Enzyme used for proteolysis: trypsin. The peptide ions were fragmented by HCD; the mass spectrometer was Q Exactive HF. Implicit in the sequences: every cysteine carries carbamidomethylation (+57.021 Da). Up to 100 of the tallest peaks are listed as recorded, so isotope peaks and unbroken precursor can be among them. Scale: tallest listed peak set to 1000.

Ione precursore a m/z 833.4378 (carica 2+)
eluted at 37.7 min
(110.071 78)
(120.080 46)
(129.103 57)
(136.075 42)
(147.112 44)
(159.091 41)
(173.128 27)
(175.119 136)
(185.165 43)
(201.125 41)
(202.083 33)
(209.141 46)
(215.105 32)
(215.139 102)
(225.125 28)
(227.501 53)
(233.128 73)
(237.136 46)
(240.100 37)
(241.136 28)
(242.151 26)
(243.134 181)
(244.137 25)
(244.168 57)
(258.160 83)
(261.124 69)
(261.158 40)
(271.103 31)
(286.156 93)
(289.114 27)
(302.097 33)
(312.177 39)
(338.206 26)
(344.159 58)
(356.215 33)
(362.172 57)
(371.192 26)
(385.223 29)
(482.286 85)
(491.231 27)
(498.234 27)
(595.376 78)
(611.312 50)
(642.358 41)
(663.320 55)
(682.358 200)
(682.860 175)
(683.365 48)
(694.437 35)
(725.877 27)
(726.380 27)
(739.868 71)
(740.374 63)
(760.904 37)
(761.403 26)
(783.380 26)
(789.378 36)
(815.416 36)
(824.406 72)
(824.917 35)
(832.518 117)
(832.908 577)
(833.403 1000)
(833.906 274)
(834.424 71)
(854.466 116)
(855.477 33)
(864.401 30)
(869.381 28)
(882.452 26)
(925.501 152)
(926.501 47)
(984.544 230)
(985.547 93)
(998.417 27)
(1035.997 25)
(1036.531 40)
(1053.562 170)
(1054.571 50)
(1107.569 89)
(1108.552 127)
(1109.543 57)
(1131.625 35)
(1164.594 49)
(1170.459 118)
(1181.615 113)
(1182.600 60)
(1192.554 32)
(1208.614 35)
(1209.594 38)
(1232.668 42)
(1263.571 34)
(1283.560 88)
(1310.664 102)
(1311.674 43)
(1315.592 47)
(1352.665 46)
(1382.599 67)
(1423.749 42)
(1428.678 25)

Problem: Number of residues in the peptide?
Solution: It has 14 residues.

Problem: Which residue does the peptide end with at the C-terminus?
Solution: Arginine (R).

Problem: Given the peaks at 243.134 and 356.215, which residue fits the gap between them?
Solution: Observed 113.081, residue mass 113.084, matched to leucine or isoleucine (L/I).

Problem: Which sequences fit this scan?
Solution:
1) ELLEQQACVLGLHR [0.99]

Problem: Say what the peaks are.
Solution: 175.12 is y1, 312.18 is y2, 482.29 is y4, 694.44 is y6, 854.47 is y7, 925.50 is y8, 1053.56 is y9, 1181.62 is y10, 1310.66 is y11, 1423.75 is y12, 243.13 is b2, 356.22 is b3, 1036.53 is y9-NH3, 1164.59 is y10-NH3, 225.13 is b2-H2O, 338.21 is b3-H2O, 215.14 is a2, 371.19 is internal LEQ, 110.07 is immonium H, 244.14 is b2+i, 926.50 is y8+i, 1054.57 is y9+i, 1311.67 is y11+i